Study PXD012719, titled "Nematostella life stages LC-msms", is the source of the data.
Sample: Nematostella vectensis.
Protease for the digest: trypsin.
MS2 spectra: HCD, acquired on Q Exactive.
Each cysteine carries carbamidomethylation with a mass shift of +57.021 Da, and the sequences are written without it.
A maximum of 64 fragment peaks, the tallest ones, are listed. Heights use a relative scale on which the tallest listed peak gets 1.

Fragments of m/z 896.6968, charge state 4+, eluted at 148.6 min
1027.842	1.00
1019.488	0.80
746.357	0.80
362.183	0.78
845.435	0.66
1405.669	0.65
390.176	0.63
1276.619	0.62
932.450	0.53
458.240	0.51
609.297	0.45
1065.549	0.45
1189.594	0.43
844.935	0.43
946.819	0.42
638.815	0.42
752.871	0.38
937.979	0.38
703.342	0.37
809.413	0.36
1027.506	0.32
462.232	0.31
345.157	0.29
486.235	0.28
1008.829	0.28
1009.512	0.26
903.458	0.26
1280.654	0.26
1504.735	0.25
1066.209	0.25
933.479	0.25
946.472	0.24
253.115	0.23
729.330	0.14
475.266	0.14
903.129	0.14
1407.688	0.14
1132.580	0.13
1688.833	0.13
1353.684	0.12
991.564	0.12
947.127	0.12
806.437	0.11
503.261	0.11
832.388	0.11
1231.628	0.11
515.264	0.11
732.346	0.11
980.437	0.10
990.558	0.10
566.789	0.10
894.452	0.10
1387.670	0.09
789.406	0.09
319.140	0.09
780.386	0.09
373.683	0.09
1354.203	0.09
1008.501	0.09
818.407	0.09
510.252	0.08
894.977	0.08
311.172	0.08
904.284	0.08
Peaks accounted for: 319.140 (internal GNF), 362.183 (a4), 373.683 (y6++), 390.176 (b4), 462.232 (y4), 475.266 (a5), 486.235 (b5-NH3), 503.261 (b5), 510.252 (y9++), 566.789 (y10++), 609.297 (y5), 638.815 (y12++), 703.342 (y13++), 729.330 (b7-NH3), 732.346 (b13-H2O++), 746.357 (b7), 752.871 (y14++), 809.413 (y15++), 844.935 (y16++), 845.435 (y7), 932.450 (y8), 937.979 (y18++), 946.472 (y26+++), 1008.501 (y27+++), 1008.829 (y27+++ iso1), 1019.488 (y9), 1027.506 (y28+++), 1027.842 (y28+++ iso1), 1132.580 (y10), 1189.594 (y11), 1276.619 (y12), 1353.684 (y25++), 1387.670 (y13-H2O), 1405.669 (y13), 1504.735 (y14)
Top hit: AGNFIGWMFVDDKNLSVALVESGLSSVHFSAER at M+1
Certainty: favoured
Alternatives: AGNFIGWMFVDDKN(deam)LSVALVESGLSSVHFSAER - outside chance
Deamidation and a 13C precursor both add about 1 Da.
From protein: Staphylococcal nuclease domain-containing protein 1 (NEMVEDRAFT_v1g183195, A7RXU0)
Protein's organism: Nematostella vectensis